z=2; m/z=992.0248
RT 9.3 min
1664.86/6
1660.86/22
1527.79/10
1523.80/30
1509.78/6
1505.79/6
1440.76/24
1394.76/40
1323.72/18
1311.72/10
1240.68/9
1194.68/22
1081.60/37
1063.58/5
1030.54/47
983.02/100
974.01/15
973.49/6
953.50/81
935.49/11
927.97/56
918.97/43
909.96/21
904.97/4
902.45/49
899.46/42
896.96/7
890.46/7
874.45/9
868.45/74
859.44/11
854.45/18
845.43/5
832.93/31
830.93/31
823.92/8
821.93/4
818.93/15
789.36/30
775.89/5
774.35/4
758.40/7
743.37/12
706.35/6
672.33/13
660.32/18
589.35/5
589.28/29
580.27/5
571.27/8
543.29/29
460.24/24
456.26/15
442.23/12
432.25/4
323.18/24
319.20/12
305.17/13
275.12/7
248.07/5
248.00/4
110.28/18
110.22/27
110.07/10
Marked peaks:
110.07 → immonium H
275.12 → internal HH
305.17 → b3-H2O
319.20 → y3
323.18 → b3
432.25 → a4
442.23 → b4-H2O
456.26 → y4
460.24 → b4
543.29 → y5
571.27 → b5-H2O
589.28 → b5
660.32 → b6
672.33 → y6
743.37 → y7
789.36 → b7
821.93 → y15-H2O 2+
823.92 → b15-H2O 2+
830.93 → y15 2+
832.93 → b15 2+
859.44 → b16-H2O 2+
868.45 → b16 2+
874.45 → a8
890.46 → y16-H2O 2+
899.46 → y16 2+
902.45 → b8
909.96 → b17-H2O 2+
918.97 → b17 2+
927.97 → y17 2+
935.49 → y9-H2O
953.50 → y9
983.02 → precursor-H2O 2+
1030.54 → b9
1063.58 → y10-H2O
1081.60 → y10
1194.68 → y11
1240.68 → b11
1311.72 → b12
1323.72 → y12
1394.76 → y13
1440.76 → b13
1505.79 → y14-H2O
1509.78 → b14-H2O
1523.80 → y14
1527.79 → b14
1660.86 → y15
1664.86 → b15
Top hit: KGHHEAEIKPLAQ[+0.9840]SHATK [50%]; or KGHHEAELKPLAQ[+0.9840]SHATK [50%]
Observed mass: 1982.035 Da

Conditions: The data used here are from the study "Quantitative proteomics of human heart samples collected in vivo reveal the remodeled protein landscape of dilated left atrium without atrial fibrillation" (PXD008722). The analysed material came from Homo sapiens. Sample details: material: right atrium biopsy; clinical group: mitral valve regurgitation; fraction: 10. The digest was prepared with trypsin. The mass spectrometer used was Q Exactive, with HCD as the fragmentation method.